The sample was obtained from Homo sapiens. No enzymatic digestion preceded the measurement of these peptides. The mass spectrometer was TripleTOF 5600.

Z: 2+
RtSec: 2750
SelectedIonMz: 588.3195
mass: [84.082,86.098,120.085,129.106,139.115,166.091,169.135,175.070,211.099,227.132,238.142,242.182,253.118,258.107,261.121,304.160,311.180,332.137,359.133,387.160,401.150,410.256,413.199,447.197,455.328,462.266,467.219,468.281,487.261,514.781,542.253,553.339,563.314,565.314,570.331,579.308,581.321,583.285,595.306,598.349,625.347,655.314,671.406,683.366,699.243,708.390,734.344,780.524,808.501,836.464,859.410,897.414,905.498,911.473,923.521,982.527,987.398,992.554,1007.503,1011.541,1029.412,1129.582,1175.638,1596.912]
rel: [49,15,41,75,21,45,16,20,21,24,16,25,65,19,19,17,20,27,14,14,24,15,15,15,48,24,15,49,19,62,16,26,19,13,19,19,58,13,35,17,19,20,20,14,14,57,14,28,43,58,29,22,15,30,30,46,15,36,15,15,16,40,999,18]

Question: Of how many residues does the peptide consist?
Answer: It contains 10 residues.

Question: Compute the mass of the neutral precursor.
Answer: The value is 1174.624 Da, the product of (m/z − 1.00728) and 2.

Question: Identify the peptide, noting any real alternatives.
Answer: [-17.0265]-QEVKLKVDSF (secure)

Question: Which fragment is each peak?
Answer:
84.082  immonium K-NH3
86.098  immonium L/I
253.118  y2
462.266  b8++
467.219  y4
468.281  y8++
563.314  b5-H2O
579.308  parent-H2O++
581.321  b5
595.306  y5
708.390  y6
808.501  b7
905.498  b8-H2O
923.521  b8
992.554  b9-H2O

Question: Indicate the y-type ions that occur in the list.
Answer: y2, y4, y5, y6 and y8.

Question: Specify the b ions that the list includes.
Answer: b5, b7 and b8.

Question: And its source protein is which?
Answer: Proteasome activator complex subunit 3 (PSME3, P61289), residues 9 to 18.

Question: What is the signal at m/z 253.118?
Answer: Peak m/z 253.118 -> y2: the last 2 residues (SF), charge 1+.